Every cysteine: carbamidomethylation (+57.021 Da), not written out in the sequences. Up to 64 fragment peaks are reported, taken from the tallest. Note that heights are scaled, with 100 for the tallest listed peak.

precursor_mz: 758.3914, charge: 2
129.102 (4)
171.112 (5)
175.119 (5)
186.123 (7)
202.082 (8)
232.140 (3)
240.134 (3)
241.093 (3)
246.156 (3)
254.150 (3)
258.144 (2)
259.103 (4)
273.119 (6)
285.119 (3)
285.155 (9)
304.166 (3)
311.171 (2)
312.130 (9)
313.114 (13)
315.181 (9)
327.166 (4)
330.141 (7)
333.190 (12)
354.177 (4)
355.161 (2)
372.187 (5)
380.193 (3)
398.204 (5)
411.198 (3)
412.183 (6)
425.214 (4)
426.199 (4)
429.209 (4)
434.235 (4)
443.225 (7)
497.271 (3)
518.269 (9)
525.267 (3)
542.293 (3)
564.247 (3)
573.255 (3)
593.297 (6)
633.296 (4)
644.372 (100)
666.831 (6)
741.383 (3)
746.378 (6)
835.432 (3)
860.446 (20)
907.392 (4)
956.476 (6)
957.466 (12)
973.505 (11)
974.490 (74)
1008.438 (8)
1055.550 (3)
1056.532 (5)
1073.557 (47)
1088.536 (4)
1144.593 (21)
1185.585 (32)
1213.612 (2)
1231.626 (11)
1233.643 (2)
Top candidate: IGNSAVNTDPLTSAR (very high, 99%)
Molecular formula: C62H106N20O24
Calculated monoisotopic mass: 1514.7689 Da
Matched intensity: 69%
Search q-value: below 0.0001
Organism: Flavobacterium johnsoniae
Ion assignments:
* 171.112 = b2
* 175.119 = y1
* 202.082 = int(NS)
* 240.134 = int(SAV-H2O)
* 241.093 = int(GNS-H2O)
* 246.156 = y2
* 258.144 = int(SAV)
* 259.103 = int(GNS)
* 273.119 = int(NSA)
* 285.155 = b3
* 330.141 = int(GNSA)
* 333.190 = y3
* 354.177 = b4-H2O
* 355.161 = b4-NH3
* 372.187 = b4
* 425.214 = b5-H2O
* 426.199 = b5-NH3
* 434.235 = y4
* 443.225 = b5
* 525.267 = b6-NH3
* 542.293 = b6
* 644.372 = y6
* 741.383 = y7-H2O
* 860.446 = y8
* 956.476 = y9-H2O
* 957.466 = y9-NH3
* 974.490 = y9
* 1055.550 = y10-H2O
* 1056.532 = y10-NH3
* 1073.557 = y10
* 1144.593 = y11
* 1213.612 = y12-H2O
* 1231.626 = y12

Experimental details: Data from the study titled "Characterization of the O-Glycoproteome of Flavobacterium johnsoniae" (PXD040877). The sample was prepared from Flavobacterium johnsoniae UW101. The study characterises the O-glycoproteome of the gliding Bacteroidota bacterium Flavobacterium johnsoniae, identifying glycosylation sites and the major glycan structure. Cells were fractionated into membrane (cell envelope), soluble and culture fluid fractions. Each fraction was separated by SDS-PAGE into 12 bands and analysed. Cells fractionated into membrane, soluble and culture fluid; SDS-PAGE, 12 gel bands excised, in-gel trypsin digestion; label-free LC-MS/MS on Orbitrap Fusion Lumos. Experimental condition: strain: UW101; extract: SDS-PAGE gel bands, trypsin digest. The enzyme used for digestion was trypsin. Mass spectrometer: Orbitrap Fusion Lumos.